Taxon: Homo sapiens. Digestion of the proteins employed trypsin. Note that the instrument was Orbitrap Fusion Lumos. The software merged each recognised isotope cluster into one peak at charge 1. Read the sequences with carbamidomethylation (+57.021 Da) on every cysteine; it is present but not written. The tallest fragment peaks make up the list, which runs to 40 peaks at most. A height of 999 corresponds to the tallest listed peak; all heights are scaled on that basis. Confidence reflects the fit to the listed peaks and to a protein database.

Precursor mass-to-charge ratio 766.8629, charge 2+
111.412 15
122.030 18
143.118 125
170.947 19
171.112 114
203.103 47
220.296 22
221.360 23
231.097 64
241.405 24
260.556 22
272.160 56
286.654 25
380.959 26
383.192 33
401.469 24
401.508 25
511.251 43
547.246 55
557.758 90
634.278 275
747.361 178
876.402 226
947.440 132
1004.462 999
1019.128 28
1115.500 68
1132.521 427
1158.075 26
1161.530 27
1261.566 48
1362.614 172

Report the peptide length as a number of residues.
Peptide length = 14 residues.

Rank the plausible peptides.
AVTEQGAELSNEER - 99%

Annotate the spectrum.
y4 547.25
y5 634.28
y6 747.36
y7 876.40
y8 947.44
y9 1004.46
y10 1132.52
y11 1261.57
y12 1362.61
b2 171.11
b3 272.16
y10-NH3 1115.50
y10-H2O++ 557.76
b4-H2O 383.19
b5-H2O 511.25
a2 143.12
int. TE-CO 203.10
int. TE 231.10

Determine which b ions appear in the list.
b2 and b3.

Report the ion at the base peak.
Peak at m/z 1004.462, assigned y9: the last 9 residues (GAELSNEER), charge 1+.